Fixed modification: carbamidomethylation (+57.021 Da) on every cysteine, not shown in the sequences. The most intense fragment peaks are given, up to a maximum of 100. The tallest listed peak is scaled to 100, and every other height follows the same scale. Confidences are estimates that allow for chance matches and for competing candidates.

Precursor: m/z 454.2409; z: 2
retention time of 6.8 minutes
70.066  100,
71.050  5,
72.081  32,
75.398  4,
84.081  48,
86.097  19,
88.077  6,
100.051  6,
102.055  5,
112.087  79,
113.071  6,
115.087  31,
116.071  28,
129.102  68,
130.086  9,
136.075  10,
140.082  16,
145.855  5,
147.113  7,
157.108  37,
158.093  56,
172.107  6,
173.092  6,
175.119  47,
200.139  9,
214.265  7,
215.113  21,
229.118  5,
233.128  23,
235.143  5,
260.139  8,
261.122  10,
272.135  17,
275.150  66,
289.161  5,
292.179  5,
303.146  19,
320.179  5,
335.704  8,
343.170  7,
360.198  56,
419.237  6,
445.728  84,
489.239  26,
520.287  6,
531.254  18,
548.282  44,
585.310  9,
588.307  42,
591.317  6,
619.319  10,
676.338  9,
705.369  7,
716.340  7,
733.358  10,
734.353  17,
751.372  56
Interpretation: RYVEAGGR
Posterior probability: 0.99
Alternative assignments: nothing close
Modifications: none
Formula: C38H62N14O12
Calculated mass: 906.4672 Da
Mass error: +0.1 ppm
Bond coverage: 7 of 7
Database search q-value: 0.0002
Source protein: 3-hydroxybutyrate dehydrogenase (HYPDE_33708, N0B4G4)
Measured neutral mass: 906.467 Da
Order taken from the database: none
Assignments:
* 445.728 = p-NH3^2+
* 112.087 = imm. R-NH3
* 158.093 = y1-NH3
* 360.198 = y4
* 751.372 = y7
* 175.119 = y1
* 548.282 = b4
* 588.307 = y6
* 157.108 = y1-H2O
* 72.081 = imm. V
* 489.239 = y5
* 215.113 = y2-NH3
* 303.146 = b2-NH3
* 531.254 = b4-NH3
* 272.135 = y3-NH3
* 734.353 = y7-NH3
* 733.358 = b7
* 619.319 = b5
* 136.075 = imm. Y
* 676.338 = b6
* 705.369 = a7
* 343.170 = y4-NH3
* 716.340 = b7-NH3
* 419.237 = b3
* 520.287 = a4
* 292.179 = a2
* 289.161 = y3
* 102.055 = imm. E
* 229.118 = VE internal

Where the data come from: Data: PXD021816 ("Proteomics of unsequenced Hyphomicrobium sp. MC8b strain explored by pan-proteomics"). Sample origin: Hyphomicrobium sp. MC8b. Experimental condition: strain: MC8b; material: cells; medium: mineral minimal medium; time: exponential phase; genome: PRJEB40967. Proteins were subjected to digestion with trypsin. Acquired on Q Exactive HF.